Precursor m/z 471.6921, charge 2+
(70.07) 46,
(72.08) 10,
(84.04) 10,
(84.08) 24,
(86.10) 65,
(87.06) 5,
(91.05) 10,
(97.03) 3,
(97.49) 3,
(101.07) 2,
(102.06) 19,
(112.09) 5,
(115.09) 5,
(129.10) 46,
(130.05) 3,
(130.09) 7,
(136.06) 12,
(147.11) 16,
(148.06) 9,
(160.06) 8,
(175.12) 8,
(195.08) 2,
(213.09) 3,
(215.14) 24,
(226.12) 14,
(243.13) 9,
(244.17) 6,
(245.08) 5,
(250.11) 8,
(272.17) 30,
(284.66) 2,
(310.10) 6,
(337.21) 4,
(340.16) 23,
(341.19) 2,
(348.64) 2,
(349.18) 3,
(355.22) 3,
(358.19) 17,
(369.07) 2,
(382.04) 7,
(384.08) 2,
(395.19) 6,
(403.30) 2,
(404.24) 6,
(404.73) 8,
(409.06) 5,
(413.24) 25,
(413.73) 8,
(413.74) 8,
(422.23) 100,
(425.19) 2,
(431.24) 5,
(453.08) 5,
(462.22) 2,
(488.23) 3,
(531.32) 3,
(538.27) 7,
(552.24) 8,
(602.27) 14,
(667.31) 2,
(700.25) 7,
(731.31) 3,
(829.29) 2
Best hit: LENM[Oxidation]S[Phospho]PR (0.99)
Modified residues: oxidation on M4 and phosphorylation on S5
Elemental formula: C34H60N11O16PS
Matched intensity: 35%
Bonds covered: 4 of 6
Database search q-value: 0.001
Neutral mass: 941.370 Da
Residues the ladder does not order: N3-S5
What each peak is:
(70.07) 46 <imm P>,
(72.08) 10 <?>,
(84.04) 10 <imm E-18>,
(84.08) 24 <?>,
(86.10) 65 <imm L/I>,
(87.06) 5 <imm N>,
(91.05) 10 <?>,
(97.03) 3 <?>,
(97.49) 3 <?>,
(101.07) 2 <?>,
(102.06) 19 <imm E>,
(112.09) 5 <imm R-17>,
(115.09) 5 <?>,
(129.10) 46 <?>,
(130.05) 3 <?>,
(130.09) 7 <?>,
(136.06) 12 <?>,
(147.11) 16 <?>,
(148.06) 9 <?>,
(160.06) 8 <?>,
(175.12) 8 <y1>,
(195.08) 2 <?>,
(213.09) 3 <?>,
(215.14) 24 <a2>,
(226.12) 14 <?>,
(243.13) 9 <b2>,
(244.17) 6 <?>,
(245.08) 5 <?>,
(250.11) 8 <?>,
(272.17) 30 <y2>,
(284.66) 2 <?>,
(310.10) 6 <?>,
(337.21) 4 <?>,
(340.16) 23 <?>,
(341.19) 2 <y3-98>,
(348.64) 2 <?>,
(349.18) 3 <?>,
(355.22) 3 <?>,
(358.19) 17 <?>,
(369.07) 2 <?>,
(382.04) 7 <?>,
(384.08) 2 <?>,
(395.19) 6 <?>,
(403.30) 2 <?>,
(404.24) 6 <?>,
(404.73) 8 <?>,
(409.06) 5 <?>,
(413.24) 25 <?>,
(413.73) 8 <?>,
(413.74) 8 <?>,
(422.23) 100 <?>,
(425.19) 2 <?>,
(431.24) 5 <?>,
(453.08) 5 <?>,
(462.22) 2 <?>,
(488.23) 3 <y4-98>,
(531.32) 3 <?>,
(538.27) 7 <?>,
(552.24) 8 <?>,
(602.27) 14 <y5-98>,
(667.31) 2 <?>,
(700.25) 7 <y5>,
(731.31) 3 <y6-98>,
(829.29) 2 <y6>

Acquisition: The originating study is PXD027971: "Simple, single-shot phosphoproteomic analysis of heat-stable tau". The study's record names Macaca mulatta and Rattus norvegicus. Experimental condition: material: dorsolateral prefrontal cortex; time: 25.3 years of age; age group: aged; extract: heat-stable fraction, TiO2 phosphopeptide enrichment. Digestion enzyme: trypsin. Spectra from Q Exactive.